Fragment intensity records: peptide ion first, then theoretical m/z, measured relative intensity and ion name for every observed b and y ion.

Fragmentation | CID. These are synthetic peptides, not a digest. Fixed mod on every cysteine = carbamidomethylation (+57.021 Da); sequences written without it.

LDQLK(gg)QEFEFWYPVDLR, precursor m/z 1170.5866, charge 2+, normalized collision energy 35
- [357.177,2] = b3
- [403.230,4] = y3
- [470.261,2] = b4
- [502.298,1] = y4
- [599.351,100] = y5
- [712.399,11] = b5
- [762.414,77] = y6
- [840.457,7] = b6
- [871.415,1] = b12^2
- [935.960,4] = y13^2
- [948.494,36] = y7
- [969.500,9] = b7
- [992.502,3] = y14^2
- [1056.531,6] = y15^2
- [1095.562,37] = y8
- [1114.045,11] = y16^2
- [1116.568,11] = b8
- [1224.605,17] = y9
- [1245.611,15] = b9
- [1371.673,19] = y10
- [1392.679,17] = b10
- [1500.716,16] = y11
- [1578.759,39] = b11
- [1628.774,17] = y12
- [1741.822,54] = b12
- [1870.912,4] = y13
- [1937.943,4] = b14

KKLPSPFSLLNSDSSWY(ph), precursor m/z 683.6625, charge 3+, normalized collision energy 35
- [262.048,9] = y1
- [370.281,1] = b3
- [399.747,4] = b7^2
- [443.263,4] = b8^2
- [448.127,8] = y2
- [499.805,9] = b9^2
- [535.159,3] = y3
- [554.366,5] = b5
- [556.347,17] = b10^2
- [613.369,13] = b11^2
- [622.191,7] = y4
- [651.419,6] = b6
- [656.885,10] = b12^2
- [714.398,1] = b13^2
- [757.914,5] = b14^2
- [801.430,18] = b15^2
- [824.250,6] = y6
- [885.519,15] = b8
- [894.470,100] = b16^2
- [938.293,10] = y7
- [960.943,1] = y16^2
- [1051.377,7] = y8
- [1164.461,1] = y9
- [1251.493,3] = y10

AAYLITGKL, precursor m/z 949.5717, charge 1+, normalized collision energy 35
- [306.145,11] = b3
- [317.218,2] = y3
- [418.266,28] = y4
- [419.229,37] = b4
- [531.350,20] = y5
- [532.313,38] = b5
- [633.361,27] = b6
- [644.434,15] = y6
- [690.382,44] = b7
- [807.497,14] = y7
- [818.477,100] = b8

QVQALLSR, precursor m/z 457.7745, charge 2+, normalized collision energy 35
- [175.119,4] = y1
- [228.134,9] = b2
- [262.151,53] = y2
- [344.211,7] = y6^2
- [356.193,4] = b3
- [375.235,100] = y3
- [393.745,1] = y7^2
- [427.230,3] = b4
- [488.319,35] = y4
- [540.314,4] = b5
- [559.356,33] = y5
- [653.398,3] = b6
- [687.415,35] = y6

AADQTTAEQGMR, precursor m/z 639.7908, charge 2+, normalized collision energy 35
- [258.108,7] = b3
- [306.159,9] = y2
- [346.163,5] = y6^2
- [363.181,46] = y3
- [386.167,16] = b4
- [487.215,32] = b5
- [491.239,50] = y4
- [511.240,16] = y9^2
- [568.754,43] = y10^2
- [588.262,21] = b6
- [604.272,7] = y11^2
- [620.282,72] = y5
- [659.299,17] = b7
- [691.319,74] = y6
- [788.342,21] = b8
- [792.367,100] = y7
- [893.415,70] = y8
- [916.401,28] = b9
- [973.422,7] = b10
- [1021.473,7] = y9
- [1104.463,16] = b11
- [1136.500,6] = y10

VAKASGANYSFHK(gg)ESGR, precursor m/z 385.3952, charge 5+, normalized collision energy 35
- [171.113,2] = b2
- [229.142,1] = b5^2
- [232.140,1] = y2
- [293.171,2] = b7^2
- [319.172,4] = y3
- [345.680,5] = y5^2
- [350.193,7] = b8^2
- [354.509,4] = y8^3
- [370.245,24] = b4
- [408.863,11] = y9^3
- [411.872,2] = b12^3
- [414.210,4] = y6^2
- [431.725,4] = b9^2
- [446.878,7] = y10^3
- [448.215,8] = y4
- [457.277,100] = b5
- [470.557,2] = y11^3
- [475.241,2] = b10^2
- [487.744,35] = y7^2
- [489.564,3] = y12^3
- [514.298,1] = b6
- [518.575,2] = y13^3
- [531.260,22] = y8^2
- [542.254,7] = y14^3
- [548.775,2] = b11^2
- [585.336,3] = b7
- [612.791,5] = y9^2
- [669.813,3] = y10^2
- [699.378,2] = b8
- [733.842,1] = y12^2

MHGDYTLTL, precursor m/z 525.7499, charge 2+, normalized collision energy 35
- [233.150,56] = y2
- [269.107,2] = b2
- [346.234,4] = y3
- [409.679,5] = b7^2
- [441.155,2] = b4
- [447.281,8] = y4
- [460.230,100] = y8^2
- [604.218,6] = b5
- [705.266,9] = b6
- [818.350,98] = b7
- [919.452,37] = y8